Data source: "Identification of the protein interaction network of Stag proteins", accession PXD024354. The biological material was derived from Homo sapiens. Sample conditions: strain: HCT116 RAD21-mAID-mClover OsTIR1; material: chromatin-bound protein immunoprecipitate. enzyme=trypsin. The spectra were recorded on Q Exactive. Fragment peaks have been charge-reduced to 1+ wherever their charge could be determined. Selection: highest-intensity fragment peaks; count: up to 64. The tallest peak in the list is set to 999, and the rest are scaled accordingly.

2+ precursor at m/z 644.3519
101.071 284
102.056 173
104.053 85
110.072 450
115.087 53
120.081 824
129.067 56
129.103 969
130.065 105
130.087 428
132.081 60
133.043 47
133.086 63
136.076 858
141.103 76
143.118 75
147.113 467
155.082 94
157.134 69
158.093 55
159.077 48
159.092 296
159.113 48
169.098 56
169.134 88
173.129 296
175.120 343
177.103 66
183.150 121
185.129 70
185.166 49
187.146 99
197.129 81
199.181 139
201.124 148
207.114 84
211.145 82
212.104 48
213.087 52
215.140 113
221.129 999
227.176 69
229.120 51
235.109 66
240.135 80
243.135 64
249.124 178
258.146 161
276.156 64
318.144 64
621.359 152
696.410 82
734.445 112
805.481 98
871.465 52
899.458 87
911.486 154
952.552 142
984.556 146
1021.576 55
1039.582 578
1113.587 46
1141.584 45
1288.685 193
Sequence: unassigned
Observed mass: 1286.689 Da